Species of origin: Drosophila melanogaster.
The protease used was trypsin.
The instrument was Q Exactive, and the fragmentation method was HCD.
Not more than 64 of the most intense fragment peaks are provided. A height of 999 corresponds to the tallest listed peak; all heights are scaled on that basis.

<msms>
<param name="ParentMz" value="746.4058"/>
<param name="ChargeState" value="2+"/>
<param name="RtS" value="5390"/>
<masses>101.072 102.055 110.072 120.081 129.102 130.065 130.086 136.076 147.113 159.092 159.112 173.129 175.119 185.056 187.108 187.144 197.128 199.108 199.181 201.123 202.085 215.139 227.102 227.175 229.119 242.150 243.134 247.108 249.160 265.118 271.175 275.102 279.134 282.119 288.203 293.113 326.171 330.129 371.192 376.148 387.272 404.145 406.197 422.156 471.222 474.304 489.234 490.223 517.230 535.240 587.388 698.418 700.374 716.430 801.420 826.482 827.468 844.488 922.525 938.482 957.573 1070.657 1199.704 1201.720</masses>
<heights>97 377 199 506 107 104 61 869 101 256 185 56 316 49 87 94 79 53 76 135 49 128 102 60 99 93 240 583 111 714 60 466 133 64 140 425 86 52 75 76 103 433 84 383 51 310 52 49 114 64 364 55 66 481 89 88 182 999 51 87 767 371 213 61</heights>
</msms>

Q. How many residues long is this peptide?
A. Peptide length = 12 residues.

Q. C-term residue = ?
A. R, that is, arginine.

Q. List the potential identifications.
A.
1. EYELLQELSVLR - 99%

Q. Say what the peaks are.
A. [(101.07, "imm(Q)"), (102.06, "a1"), (136.08, "imm(Y)"), (159.11, "SV-CO internal"), (173.13, "LS-CO internal"), (175.12, "y1"), (187.11, "SV internal"), (199.18, "LL-CO internal"), (201.12, "LS internal"), (215.14, "EL-CO internal"), (227.18, "LL internal"), (242.15, "LQ internal"), (243.13, "EL internal"), (265.12, "a2"), (271.18, "y2-NH3"), (275.10, "b2-H2O"), (288.20, "y2"), (293.11, "b2"), (371.19, "LQE internal"), (387.27, "y3"), (404.15, "b3-H2O"), (406.20, "YEL internal"), (422.16, "b3"), (474.30, "y4"), (517.23, "b4-H2O"), (535.24, "b4"), (587.39, "y5"), (698.42, "y6-H2O"), (716.43, "y6"), (826.48, "y7-H2O"), (827.47, "y7-NH3"), (844.49, "y7"), (957.57, "y8"), (1070.66, "y9"), (1199.70, "y10")]

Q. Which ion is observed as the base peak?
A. Ion y7 is the peak at m/z 844.488: the last 7 residues (QELSVLR), charge 1+.

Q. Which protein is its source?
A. ATP-dependent chromatin assembly factor large subunit (Acf, Q9V9T4), residues 798 to 809.

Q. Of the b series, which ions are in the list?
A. b2, b3 and b4.